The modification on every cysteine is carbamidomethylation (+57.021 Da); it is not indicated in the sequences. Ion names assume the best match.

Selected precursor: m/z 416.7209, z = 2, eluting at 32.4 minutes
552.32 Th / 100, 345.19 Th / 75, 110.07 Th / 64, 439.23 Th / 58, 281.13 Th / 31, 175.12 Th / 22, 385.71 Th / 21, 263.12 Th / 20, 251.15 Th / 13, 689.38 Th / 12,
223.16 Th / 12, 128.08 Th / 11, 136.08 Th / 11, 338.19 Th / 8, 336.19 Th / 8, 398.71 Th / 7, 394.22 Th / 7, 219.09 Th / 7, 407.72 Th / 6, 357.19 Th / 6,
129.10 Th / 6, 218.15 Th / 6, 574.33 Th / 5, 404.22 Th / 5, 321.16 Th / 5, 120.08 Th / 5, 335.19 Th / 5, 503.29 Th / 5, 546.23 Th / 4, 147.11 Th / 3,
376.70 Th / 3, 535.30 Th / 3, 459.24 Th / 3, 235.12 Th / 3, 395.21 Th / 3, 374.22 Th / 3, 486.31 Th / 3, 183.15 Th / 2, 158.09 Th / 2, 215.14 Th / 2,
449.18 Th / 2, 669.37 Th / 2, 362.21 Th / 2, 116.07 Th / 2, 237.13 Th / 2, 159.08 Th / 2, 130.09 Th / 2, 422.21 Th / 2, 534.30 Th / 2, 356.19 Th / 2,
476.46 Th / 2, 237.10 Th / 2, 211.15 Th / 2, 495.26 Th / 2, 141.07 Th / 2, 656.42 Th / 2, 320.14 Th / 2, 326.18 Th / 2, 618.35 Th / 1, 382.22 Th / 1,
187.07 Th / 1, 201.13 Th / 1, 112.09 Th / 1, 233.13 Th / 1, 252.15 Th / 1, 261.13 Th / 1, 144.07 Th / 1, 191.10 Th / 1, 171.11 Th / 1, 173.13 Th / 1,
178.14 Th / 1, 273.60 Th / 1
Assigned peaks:
| m/z | ion |
|---|---|
| 175.12 | y1 +R |
| 338.19 | y2 +Y |
| 439.23 | y3 +T |
| 552.32 | y4 +L |
| 689.38 | y5 +H |
| 345.19 | y5++ |
| 144.07 | b1 +(ac)-T |
| 281.13 | b2 +H |
| 495.26 | b4 +LT |
| 158.09 | y1-NH3 |
| 321.16 | y2-NH3 |
| 422.21 | y3-NH3 |
| 534.30 | y4-H2O |
| 535.30 | y4-NH3 |
| 336.19 | y5-H2O++ |
| 263.12 | b2-H2O |
| 116.07 | a1 |
| 407.72 | precursor-H2O++ |
| 215.14 | internal LT |
| 223.16 | internal HL-CO |
| 251.15 | internal HL |
| 110.07 | imm H |
| 112.09 | imm R-NH3 |
| 136.08 | imm Y |
Best match: (ac)-THLTYR
Chance of being right: 0.99
Lower-ranked matches: none found
Modifications: acetylation on the N-terminus
Chemical formula: C37H57N11O11
Theoretical neutral mass: 831.4239 Da
Precursor error: +4.0 ppm
Share of listed intensity explained: 74%
Bonds covered: 5 of 5
Measured neutral mass: 831.427 Da
Order not shown by the fragments: none

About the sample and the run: Source species: Homo sapiens. Fragmentation type: HCD.